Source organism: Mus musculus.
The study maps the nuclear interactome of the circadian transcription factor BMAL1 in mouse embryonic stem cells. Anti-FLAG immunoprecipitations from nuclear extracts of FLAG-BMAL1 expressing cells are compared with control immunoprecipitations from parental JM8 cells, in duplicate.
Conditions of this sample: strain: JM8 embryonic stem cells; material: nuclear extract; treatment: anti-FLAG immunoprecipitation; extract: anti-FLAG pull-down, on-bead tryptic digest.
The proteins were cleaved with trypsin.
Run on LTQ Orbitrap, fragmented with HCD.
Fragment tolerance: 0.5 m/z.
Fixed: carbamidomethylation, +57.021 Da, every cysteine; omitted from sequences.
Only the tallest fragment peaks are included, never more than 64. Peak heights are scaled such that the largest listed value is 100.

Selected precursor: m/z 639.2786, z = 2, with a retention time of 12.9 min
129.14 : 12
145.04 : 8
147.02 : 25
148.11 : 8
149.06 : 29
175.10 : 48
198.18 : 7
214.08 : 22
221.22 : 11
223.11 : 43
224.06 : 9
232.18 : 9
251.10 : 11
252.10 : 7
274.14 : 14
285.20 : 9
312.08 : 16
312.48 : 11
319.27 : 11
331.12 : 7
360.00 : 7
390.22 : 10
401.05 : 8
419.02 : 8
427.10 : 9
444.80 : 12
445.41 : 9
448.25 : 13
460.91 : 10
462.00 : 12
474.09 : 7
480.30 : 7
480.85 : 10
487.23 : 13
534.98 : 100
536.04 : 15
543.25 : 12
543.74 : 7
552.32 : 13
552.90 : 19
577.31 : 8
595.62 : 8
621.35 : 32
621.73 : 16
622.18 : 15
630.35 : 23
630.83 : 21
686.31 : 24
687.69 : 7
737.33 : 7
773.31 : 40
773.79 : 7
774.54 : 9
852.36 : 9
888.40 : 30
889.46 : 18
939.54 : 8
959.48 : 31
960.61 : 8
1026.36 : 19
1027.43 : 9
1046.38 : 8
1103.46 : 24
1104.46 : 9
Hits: {"SSGSADSTSWHR": "near certain, 99%"}
Modified residues: none; Molecular formula: C51H76N18O21; Calculated monoisotopic mass: 1276.5432 Da; Mass error: -0.5 ppm; Matched intensity: 37%; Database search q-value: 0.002; From protein: Little elongation complex subunit 1 (Ice1, E9Q286); Position in protein: 753-764; Protein's organism: Mus musculus; Neutral mass: 1276.543 Da
Peaks accounted for: a2 = 147.02, y1 or b2 = 175.10, b3-H2O = 214.08, b3 = 232.18, y2 = 312.08, b5 = 390.22, y7^2 = 444.80, b6-H2O = 487.23, y10^2 or b11^2 = 552.32, precursor-H2O^2 = 630.35, y5 = 686.31, y6 = 773.31, y7 = 888.40, y7 isotope = 889.46, y8 = 959.48, y8 isotope = 960.61, y9 = 1046.38, y10 or b11 = 1103.46